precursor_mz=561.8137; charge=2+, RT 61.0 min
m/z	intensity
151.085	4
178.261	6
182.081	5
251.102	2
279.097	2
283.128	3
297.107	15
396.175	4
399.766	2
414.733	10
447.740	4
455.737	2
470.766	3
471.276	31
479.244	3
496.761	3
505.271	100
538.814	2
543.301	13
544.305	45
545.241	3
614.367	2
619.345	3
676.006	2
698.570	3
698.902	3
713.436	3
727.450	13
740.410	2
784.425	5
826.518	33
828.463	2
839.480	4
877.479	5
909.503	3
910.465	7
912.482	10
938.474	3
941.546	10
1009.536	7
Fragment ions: 182.081 y1, 297.107 y2, 396.175 y3, 784.425 y6, 912.482 y7, 1009.536 y8, 505.271 y8²⁺, 614.367 b5, 727.450 b6, 826.518 b7, 941.546 b8, 471.276 b8²⁺, 279.097 y2-H2O, 447.740 y7-H2O²⁺, 496.761 y8-NH3²⁺, 713.436 internal-PQKFIV
Best candidate: IPQKFIVDY, 99%
Theoretical neutral mass: 1121.6121 Da | Cleavages seen: 7 of 8

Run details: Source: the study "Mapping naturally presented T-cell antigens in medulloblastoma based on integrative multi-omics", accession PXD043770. organism=Homo sapiens. Sample details: material: brain tumor tissue; clinical group: medulloblastoma; extract: HLA class I immunoprecipitation (W6/32). The workflow contained no protease digestion step. Fragmentation was carried out by CID, with Orbitrap Fusion Lumos as the instrument.